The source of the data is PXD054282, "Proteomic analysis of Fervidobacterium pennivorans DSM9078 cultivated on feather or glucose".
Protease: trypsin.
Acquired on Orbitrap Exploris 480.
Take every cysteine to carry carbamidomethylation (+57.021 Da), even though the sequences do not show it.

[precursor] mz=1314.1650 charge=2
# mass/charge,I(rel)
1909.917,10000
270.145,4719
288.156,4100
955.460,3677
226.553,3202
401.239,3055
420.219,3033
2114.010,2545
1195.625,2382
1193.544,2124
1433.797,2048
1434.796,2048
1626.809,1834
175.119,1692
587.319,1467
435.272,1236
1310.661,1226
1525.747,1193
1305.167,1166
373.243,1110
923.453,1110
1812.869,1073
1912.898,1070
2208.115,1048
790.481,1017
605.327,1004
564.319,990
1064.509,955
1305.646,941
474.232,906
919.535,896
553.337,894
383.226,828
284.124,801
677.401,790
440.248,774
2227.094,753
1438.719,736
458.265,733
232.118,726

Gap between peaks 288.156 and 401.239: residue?
Measured gap 113.083 versus residue mass 113.084: a match to leucine or isoleucine (L/I).

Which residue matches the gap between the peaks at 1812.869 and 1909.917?
Gap of 97.048 observed, consistent with residue mass 97.053 for proline (P).

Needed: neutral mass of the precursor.
2626.315 Da, i.e. (m/z − 1.00728) × 2.

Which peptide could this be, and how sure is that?
1. TSVIIGFPGETSQDFEELLEFIR (very strong, 99%)

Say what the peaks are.
y(1)+ at 175.119, b(3)-H2O+ at 270.145, internal PGE at 284.124, b(3)+ at 288.156, a(4)+ at 373.243, b(4)-H2O+ at 383.226, b(4)+ at 401.239, y(3)+ at 435.272, b(6)-H2O+ at 553.337, y(4)+ at 564.319, y(5)+ at 677.401, y(6)+ at 790.481, y(7)+ at 919.535, y(16)++ at 955.460, y(9)+ at 1195.625, precursor-H2O++ at 1305.167, precursor-NH3++ at 1305.646, y(10)+ at 1310.661, y(11)+ at 1438.719, y(12)+ at 1525.747, y(13)+ at 1626.809, y(15)+ at 1812.869, y(16)+ at 1909.917, y(18)+ at 2114.010, y(19)+ at 2227.094

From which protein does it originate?
Ribosomal protein uS12 methylthiotransferase RimO (rimO, H9UDW7), residues 295 to 317.

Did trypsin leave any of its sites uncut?
No, none.

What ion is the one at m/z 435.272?
The peak at m/z 435.272 is assigned to y(3)+, which represents the last 3 residues (FIR), charge 1+.